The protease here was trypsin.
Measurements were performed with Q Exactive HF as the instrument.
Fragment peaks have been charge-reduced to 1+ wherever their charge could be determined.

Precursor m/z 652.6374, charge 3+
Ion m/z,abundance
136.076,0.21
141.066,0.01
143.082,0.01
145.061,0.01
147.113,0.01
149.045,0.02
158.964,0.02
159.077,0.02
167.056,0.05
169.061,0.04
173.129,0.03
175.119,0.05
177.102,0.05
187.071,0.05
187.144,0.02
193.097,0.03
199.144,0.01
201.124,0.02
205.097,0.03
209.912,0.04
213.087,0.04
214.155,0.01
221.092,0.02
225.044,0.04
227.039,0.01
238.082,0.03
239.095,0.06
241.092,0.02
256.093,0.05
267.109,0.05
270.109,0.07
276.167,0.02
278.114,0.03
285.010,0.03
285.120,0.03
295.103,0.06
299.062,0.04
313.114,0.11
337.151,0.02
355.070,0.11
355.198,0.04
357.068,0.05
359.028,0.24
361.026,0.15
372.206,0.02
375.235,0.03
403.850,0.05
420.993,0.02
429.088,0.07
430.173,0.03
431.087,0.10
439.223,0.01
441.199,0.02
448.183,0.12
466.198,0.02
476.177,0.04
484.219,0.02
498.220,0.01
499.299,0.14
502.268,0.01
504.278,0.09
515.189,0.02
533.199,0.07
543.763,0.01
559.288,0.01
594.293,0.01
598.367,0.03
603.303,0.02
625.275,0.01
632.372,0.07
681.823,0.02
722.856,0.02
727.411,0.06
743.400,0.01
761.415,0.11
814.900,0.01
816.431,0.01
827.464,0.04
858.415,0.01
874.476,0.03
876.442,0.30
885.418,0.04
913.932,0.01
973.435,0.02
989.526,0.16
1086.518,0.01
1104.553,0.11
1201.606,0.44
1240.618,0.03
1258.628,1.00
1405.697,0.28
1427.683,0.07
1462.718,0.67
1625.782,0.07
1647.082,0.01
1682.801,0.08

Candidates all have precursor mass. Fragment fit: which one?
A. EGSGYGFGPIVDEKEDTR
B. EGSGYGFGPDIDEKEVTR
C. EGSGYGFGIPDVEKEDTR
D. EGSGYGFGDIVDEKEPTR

B
Looking at matched b and y ions, we get 12 for A, 18 for B, 12 for C and 12 for D.

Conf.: high, 99%
Matched peaks: y1 = 175.12 | y2 = 276.17 | y3 = 375.24 | y4 = 504.28 | y5 = 632.37 | y6 = 761.42 | y7 = 876.44 | y8 = 989.53 | y9 = 1104.55 | y10 = 1201.61 | y11 = 1258.63 | y12 = 1405.70 | y13 = 1462.72 | y14 = 1625.78 | y15 = 1682.80 | y16++ = 885.42 | y17++ = 913.93 | b2 = 187.07 | y6-H2O = 743.40 | y6-H2O++ = 372.21 | y11-H2O = 1240.62 | y13-H2O++ = 722.86 | b2-H2O = 169.06 | b3-H2O = 256.09 | b4-H2O = 313.11 | b5-H2O = 476.18 | b6-H2O = 533.20 | a2 = 159.08 | internal GS = 145.06 | internal VT-CO = 173.13 | internal GF-CO = 177.10 | internal GY-CO = 193.10 | internal VT = 201.12 | internal GF = 205.10 | internal PD = 213.09 | internal GY = 221.09 | internal GPD = 270.11 | internal GYG = 278.11 | internal PDID = 441.20 | immonium Y = 136.08